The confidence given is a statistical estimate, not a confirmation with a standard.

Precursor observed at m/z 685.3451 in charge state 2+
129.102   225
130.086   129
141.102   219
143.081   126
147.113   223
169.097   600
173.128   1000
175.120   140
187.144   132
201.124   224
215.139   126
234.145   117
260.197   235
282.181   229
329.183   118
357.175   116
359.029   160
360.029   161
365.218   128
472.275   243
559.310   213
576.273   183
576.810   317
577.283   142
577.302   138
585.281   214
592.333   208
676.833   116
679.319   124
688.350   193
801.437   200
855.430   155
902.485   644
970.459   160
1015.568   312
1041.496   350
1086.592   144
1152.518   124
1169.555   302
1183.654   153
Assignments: 147.113 (y1) | 234.145 (y2) | 970.459 (y9) | 1041.496 (y10) | 1169.555 (y11) | 585.281 (y11^2) | 201.124 (b2) | 329.183 (b3) | 129.102 (y1-18) | 130.086 (y1-17) | 1152.518 (y11-17) | 576.273 (y11-18^2) | 173.128 (a2)
Best hit: SIQADGLVWGSSK with a sodium ion in place of a proton (+21.982 Da); the site is not settled (weak)
Observed mass: 1368.676 Da

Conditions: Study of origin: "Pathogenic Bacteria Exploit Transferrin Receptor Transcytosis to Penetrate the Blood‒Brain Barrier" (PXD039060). Species of origin: Homo sapiens. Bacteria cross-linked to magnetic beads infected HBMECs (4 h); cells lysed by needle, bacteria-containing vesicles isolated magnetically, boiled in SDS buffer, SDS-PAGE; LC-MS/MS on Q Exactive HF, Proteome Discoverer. Sample conditions: strain: HBMEC (human brain microvascular endothelial cells). The sample was digested using trypsin. The measurements used Q Exactive HF as the mass spectrometer and HCD for fragmentation.